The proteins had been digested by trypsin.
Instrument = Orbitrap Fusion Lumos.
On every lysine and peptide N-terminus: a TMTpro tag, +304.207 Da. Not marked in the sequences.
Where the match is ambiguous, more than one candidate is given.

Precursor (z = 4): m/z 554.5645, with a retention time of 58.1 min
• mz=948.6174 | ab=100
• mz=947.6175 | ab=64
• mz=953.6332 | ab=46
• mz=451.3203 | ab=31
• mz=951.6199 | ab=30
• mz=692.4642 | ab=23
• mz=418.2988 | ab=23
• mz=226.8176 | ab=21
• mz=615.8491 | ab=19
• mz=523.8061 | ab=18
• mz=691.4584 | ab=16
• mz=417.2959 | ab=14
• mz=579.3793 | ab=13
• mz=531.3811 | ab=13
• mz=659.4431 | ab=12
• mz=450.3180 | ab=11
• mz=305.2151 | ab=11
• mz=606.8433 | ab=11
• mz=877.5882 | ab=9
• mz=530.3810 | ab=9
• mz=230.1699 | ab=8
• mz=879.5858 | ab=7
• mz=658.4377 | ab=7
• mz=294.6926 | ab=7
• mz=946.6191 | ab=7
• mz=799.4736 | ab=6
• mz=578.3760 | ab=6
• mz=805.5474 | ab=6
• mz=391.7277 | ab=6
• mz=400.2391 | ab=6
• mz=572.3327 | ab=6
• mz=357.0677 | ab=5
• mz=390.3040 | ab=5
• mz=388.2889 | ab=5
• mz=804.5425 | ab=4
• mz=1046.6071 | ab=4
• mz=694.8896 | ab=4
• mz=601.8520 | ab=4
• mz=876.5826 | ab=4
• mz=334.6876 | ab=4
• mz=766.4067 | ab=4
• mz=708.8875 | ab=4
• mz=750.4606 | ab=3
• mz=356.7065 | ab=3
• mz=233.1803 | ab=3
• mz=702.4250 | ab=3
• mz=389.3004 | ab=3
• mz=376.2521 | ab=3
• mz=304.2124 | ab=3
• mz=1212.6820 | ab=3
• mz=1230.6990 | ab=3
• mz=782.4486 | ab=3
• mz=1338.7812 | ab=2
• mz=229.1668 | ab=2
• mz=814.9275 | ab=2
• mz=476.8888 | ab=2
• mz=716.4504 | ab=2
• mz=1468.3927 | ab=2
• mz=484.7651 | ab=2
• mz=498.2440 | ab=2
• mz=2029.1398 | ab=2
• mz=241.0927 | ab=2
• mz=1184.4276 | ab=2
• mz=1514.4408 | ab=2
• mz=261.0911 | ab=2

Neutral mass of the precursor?
Applying (m/z − 1.00728) × 4 yields 2214.229 Da.

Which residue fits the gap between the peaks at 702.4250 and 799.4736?
They sit 97.0486 apart, and that matches proline (P) (residue mass 97.0528).

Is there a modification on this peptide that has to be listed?
No, nothing to report.

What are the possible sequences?
1. RVWVSNPSWPNHK, near certain

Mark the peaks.
  451.3203 y1
  294.6926 y2++
  702.4250 y3
  799.4736 y4
  400.2391 y4++
  1046.6071 b6
  523.8061 b6++
  572.3327 b7++
  1230.6990 b8
  615.8491 b8++
  708.8875 b9++
  782.4486 y4-NH3
  391.7277 y4-NH3++
  484.7651 y5-NH3++
  1212.6820 b8-H2O
  606.8433 b8-H2O++
  305.2151 tag ion

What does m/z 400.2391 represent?
The peak at m/z 400.2391 is assigned to y4++, which represents the last 4 residues (PNHK), charge 2+.